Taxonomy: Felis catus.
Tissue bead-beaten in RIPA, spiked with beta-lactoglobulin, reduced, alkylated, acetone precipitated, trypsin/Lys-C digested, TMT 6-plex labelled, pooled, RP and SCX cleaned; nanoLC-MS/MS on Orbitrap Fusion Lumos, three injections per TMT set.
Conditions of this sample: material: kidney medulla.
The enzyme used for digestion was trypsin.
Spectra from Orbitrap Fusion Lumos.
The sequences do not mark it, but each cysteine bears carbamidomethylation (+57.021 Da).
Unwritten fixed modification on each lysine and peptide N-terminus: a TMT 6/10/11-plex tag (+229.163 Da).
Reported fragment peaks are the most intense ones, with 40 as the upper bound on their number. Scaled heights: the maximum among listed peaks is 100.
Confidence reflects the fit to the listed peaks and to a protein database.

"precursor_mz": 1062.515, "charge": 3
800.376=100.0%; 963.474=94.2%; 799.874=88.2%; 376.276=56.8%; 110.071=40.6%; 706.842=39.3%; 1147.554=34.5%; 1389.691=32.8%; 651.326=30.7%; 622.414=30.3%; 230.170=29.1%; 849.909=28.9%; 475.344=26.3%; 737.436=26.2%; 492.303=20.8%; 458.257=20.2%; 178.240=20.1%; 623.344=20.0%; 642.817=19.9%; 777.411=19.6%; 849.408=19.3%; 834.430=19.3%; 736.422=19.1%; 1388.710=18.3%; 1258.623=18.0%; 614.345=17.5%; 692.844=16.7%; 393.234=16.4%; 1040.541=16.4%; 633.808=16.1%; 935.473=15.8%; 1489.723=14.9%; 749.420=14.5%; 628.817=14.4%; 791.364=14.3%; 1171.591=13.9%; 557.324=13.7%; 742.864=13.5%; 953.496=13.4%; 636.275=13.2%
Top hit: GGNVGYGEPSHQADVVMSMSTDDFVK (99%)
Elemental formula: C131[13C]8H215N33[15N]2O46S2
Bond coverage: 18 of 25
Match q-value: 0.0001
Residues the ladder does not order: G1-N3, P9-S10, A13-D14, V16-M17, S20-D22
Marked peaks: 110.071 [immonium H] | 230.170 [intact tag] | 376.276 [y1] | 458.257 [b3] | 475.344 [y2] | 557.324 [b4] | 614.345 [b5] | 622.414 [y3] | 633.808 [b11-H2O^2] | 636.275 [PSHQAD internal] | 642.817 [b11^2] | 706.842 [b12^2] | 737.436 [y4] | 777.411 [b6] | 791.364 [b14-NH3^2] | 799.874 [b14^2] | 800.376 [b14^2+i] | 834.430 [b7] | 849.408 [b15^2] | 849.909 [b15^2+i] | 935.473 [a8] | 963.474 [b8] | 1040.541 [y7] | 1147.554 [b10] | 1171.591 [y8] | 1258.623 [y9]